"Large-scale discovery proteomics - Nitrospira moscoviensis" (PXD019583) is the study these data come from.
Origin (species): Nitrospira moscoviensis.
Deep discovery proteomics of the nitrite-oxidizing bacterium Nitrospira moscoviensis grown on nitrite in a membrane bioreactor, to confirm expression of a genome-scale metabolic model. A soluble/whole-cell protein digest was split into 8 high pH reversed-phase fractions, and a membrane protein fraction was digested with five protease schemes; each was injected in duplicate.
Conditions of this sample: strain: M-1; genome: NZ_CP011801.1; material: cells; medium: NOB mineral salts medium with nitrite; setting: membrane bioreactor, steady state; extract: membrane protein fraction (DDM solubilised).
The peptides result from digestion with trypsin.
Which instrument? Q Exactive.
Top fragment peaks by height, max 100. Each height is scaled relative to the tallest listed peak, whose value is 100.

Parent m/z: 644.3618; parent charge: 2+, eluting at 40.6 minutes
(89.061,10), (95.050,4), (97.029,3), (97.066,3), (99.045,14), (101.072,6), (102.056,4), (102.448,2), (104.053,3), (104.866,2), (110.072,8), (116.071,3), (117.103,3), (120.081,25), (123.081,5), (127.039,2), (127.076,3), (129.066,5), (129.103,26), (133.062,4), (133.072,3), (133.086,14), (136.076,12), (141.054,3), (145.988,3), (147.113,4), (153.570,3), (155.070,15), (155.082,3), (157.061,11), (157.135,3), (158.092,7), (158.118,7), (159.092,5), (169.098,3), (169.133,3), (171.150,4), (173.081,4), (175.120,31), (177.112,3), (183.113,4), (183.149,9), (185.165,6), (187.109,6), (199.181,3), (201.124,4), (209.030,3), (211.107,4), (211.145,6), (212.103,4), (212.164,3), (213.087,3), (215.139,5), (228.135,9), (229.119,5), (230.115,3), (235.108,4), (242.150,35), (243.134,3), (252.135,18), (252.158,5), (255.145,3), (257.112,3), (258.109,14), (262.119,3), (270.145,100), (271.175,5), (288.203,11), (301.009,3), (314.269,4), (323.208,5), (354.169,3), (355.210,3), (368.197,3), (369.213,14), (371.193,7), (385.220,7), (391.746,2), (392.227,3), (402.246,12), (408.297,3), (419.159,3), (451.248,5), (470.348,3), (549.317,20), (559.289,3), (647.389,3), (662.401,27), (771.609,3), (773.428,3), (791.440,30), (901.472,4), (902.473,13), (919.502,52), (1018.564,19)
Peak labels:
* 101.072 = imm. Q
* 102.056 = imm. E
* 120.081 = imm. F
* 129.066 = a(1)+
* 157.061 = b(1)+
* 158.092 = y(1)-NH3+
* 175.120 = y(1)+
* 215.139 = int(EL-CO)
* 228.135 = int(VQ)
* 230.115 = int(QE-CO)
* 242.150 = a(2)+
* 243.134 = int(EL)
* 252.135 = b(2)-H2O+
* 258.109 = int(QE)
* 262.119 = int(FN)
* 270.145 = b(2)+
* 271.175 = y(2)-NH3+
* 288.203 = y(2)+
* 369.213 = b(3)+
* 371.193 = int(QEL)
* 385.220 = y(3)-NH3+
* 402.246 = y(3)+
* 451.248 = y(7)-H2O++
* 549.317 = y(4)+
* 662.401 = y(5)+
* 773.428 = y(6)-H2O+
* 791.440 = y(6)+
* 902.473 = y(7)-NH3+
* 919.502 = y(7)+
* 1018.564 = y(8)+
Proposed peptide: (fo)-QLVQELFNLR
Chance of being right: 0.90
PTMs: formylation on the N-terminus
Elemental formula: C58H94N16O17
Theoretical neutral mass: 1286.6983 Da
Share of listed intensity explained: 62%
Bond coverage: 9 of 9
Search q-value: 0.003
Organism: Nitrospira moscoviensis
Neutral mass: 1286.709 Da
Residues whose order the peaks leave open: none